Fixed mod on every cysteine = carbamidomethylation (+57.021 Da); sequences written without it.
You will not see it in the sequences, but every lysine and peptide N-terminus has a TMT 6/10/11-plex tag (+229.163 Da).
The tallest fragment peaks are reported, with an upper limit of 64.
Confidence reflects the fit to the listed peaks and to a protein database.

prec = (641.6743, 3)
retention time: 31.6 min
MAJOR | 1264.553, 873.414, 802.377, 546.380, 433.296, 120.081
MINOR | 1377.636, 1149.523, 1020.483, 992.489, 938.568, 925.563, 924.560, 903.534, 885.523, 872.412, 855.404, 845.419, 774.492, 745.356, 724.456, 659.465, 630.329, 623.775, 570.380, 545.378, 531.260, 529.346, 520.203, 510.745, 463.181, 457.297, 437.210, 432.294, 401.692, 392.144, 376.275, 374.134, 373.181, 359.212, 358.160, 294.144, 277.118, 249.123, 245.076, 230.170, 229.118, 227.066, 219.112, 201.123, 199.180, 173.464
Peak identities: y1+ +K (376.275); y2+ +G (433.296); y3+ +I (546.380); y4+ +L (659.465); y5+ +D (774.492); y6+ +E (903.534); b1+ +E (359.212); b3+ +GD (531.260); b4+ +V (630.329); b5+ +D (745.356); b6+ +G (802.377); b7+ +A (873.414); b8+ +F (1020.483); b9+ +E (1149.523); b10+ +D (1264.553); b11+ +L (1377.636); y6-H2O+ (885.523); b7-H2O+ (855.404); a7+ (845.419); a8+ (992.489); DL-CO internal (201.123); AF internal (219.112); ED-H2O internal (227.066); DL internal (229.118); ED internal (245.076); FE-CO internal (249.123); FE internal (277.118); EDL internal (358.160); FED-H2O internal (374.134); FED internal (392.144); AFED internal (463.181); immonium F (120.081); intact tag (230.170)
Best match: EGDVDGAFEDLIGK - high
Elemental formula: C79[13C]8H137N17[15N]2O29
Monoisotopic mass: 1922.0039 Da
Precursor mass error: -1.5 ppm
Intensity explained: 92%
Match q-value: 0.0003
Residues the ladder does not order: G2-D3

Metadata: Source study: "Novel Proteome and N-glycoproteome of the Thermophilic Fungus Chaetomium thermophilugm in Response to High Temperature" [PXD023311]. Biological source: Thermochaetoides thermophila. Conditions of this sample: strain: CGMCC 3.17990; material: mycelium; medium: CCM medium; time: 3 days growth; temperature: 30, 50 and 55 °C mixed in one TMT set; fraction: 4. The sample was digested using trypsin. The fragmentation method was HCD, and the measurements were made on Q Exactive Plus.